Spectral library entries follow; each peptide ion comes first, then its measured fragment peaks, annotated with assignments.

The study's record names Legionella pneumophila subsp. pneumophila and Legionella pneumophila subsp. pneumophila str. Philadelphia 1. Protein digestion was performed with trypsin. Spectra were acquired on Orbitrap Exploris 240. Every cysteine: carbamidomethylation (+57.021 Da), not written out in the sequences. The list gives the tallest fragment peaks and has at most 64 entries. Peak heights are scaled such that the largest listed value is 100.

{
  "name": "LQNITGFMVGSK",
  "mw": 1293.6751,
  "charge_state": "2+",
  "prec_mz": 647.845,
  "mz_array": [826.412, 242.150, 1053.539, 131.118, 356.192, 725.364, 291.166, 225.123, 390.234, 939.498, 521.274, 200.139, 582.297, 243.109, 668.341, 306.145, 1164.572, 208.097, 339.165, 1036.518, 437.183, 228.134, 214.155, 147.113, 311.171, 234.145, 536.254, 336.138, 441.283, 129.102, 664.312, 533.275, 644.302, 1035.532, 508.257, 808.397, 226.082, 763.383, 120.081, 440.214, 469.276, 197.128, 1192.576, 329.181, 505.274, 424.257, 516.244, 574.290, 338.184, 746.363, 225.098, 479.226, 775.359, 130.086, 565.275, 573.789, 921.485, 1147.557, 294.146, 575.267, 183.113, 422.206, 322.139, 225.150],
  "intensity_array": [100, 89, 88, 82, 51, 48, 40, 35, 32, 27, 23, 20, 17, 14, 13, 13, 13, 12, 12, 11, 9, 9, 8, 8, 7, 7, 7, 7, 6, 6, 6, 6, 6, 5, 5, 5, 5, 5, 4, 4, 4, 4, 4, 4, 4, 3, 3, 3, 3, 3, 3, 3, 3, 3, 3, 3, 3, 3, 3, 3, 3, 2, 2, 2],
  "assignment": ["y8", "b2", "y10", "", "b3", "y7", "y3", "b2-NH3", "y4", "y9", "y5", "NI-CO internal", "y11-H2O++", "QN internal", "y6", "TGF internal", "y11-NH3", "", "b3-NH3", "y10-NH3", "TGFM internal", "NI internal", "a2", "y1", "NIT-H2O internal", "y2", "", "GFM internal", "a4", "y1-H2O", "", "", "", "y10-H2O", "", "y8-H2O", "", "", "imm(F)", "", "b4", "", "", "NIT internal", "", "", "", "", "b3-H2O", "", "", "", "", "y1-NH3", "", "", "y9-H2O", "", "", "", "", "", "", ""]
}
Chance of being right: 99%

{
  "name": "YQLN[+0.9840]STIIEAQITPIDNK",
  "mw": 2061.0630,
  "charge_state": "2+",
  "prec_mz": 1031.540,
  "mz_array": [292.129, 586.319, 136.076, 687.367, 181.097, 1241.673, 1128.589, 999.546, 1657.869, 261.155, 376.182, 275.102, 800.451, 405.213, 1455.805, 1770.967, 399.187, 569.295, 1354.754, 928.508, 129.102, 530.282, 911.484, 1659.840, 971.505, 417.197, 669.356, 1542.842, 670.345, 512.270, 286.103, 1772.913, 643.352, 326.171, 568.310, 264.133, 442.229, 821.407, 492.208, 440.211, 659.320, 441.199, 623.304, 656.371, 730.364, 858.423, 381.176, 1111.577, 641.311, 183.149, 147.113, 708.320, 215.138, 570.290, 803.394, 555.314, 502.290, 525.264, 543.272, 1110.581, 607.265, 458.225, 690.308, 672.302],
  "intensity_array": [100, 100, 65, 42, 36, 32, 28, 22, 19, 19, 18, 15, 13, 13, 12, 12, 12, 11, 10, 9, 8, 7, 7, 6, 6, 6, 5, 5, 5, 5, 5, 5, 5, 5, 5, 5, 5, 5, 4, 4, 4, 4, 4, 4, 4, 4, 4, 4, 4, 4, 4, 3, 3, 3, 3, 3, 3, 3, 3, 3, 3, 3, 3, 3],
  "assignment": ["b2", "y5", "imm(Y)", "y6", "", "y11", "y10", "y9", "y15", "y2", "y3", "b2-NH3", "y7", "b3", "y13", "", "", "y5-NH3", "y12", "y8", "y1-H2O", "", "y8-NH3", "", "", "LN[+0.9840]ST internal", "y6-H2O", "y14", "y6-NH3", "", "", "", "", "PID internal", "y5-H2O", "a2", "IEAQ internal", "b7", "", "PIDN internal", "", "", "", "", "", "", "", "y10-H2O M+1", "", "", "y1", "b6", "TI internal", "", "b7-H2O", "", "", "", "", "y10-H2O", "", "", "b6-H2O", ""]
}
Chance of being right: 99%

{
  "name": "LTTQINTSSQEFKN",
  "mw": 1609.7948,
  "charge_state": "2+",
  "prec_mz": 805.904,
  "mz_array": [1054.478, 129.102, 230.113, 1167.569, 187.144, 215.138, 276.170, 261.155, 839.386, 408.226, 197.128, 444.246, 1037.464, 298.176, 752.357, 940.438, 426.235, 1396.680, 537.268, 1150.540, 333.214, 1295.623, 331.160, 647.261, 557.328, 212.103, 777.305, 280.164, 343.200, 142.122, 665.321, 185.094, 195.076, 1567.533, 345.144, 216.098, 313.150, 152.107, 409.220, 681.319, 129.112, 329.180, 151.478, 529.333],
  "intensity_array": [100, 92, 72, 63, 42, 40, 36, 35, 33, 33, 31, 30, 28, 28, 25, 24, 19, 19, 18, 18, 16, 16, 14, 14, 11, 10, 10, 10, 10, 10, 10, 10, 9, 9, 9, 9, 8, 8, 8, 8, 8, 7, 7, 7],
  "assignment": ["y9", "", "TQ internal", "y10", "a2", "b2", "FK internal", "y2", "y7", "y3", "b2-H2O", "b4", "y9-NH3", "b3-H2O", "y6", "y8", "b4-H2O", "y12", "y4", "y10-NH3", "", "y11", "TTQ internal", "", "b5", "TQ-H2O internal", "", "", "TQI internal", "", "y5", "", "", "", "", "NT internal", "TTQ-H2O internal", "", "", "", "", "INT internal", "", "a5"]
}
Chance of being right: 99%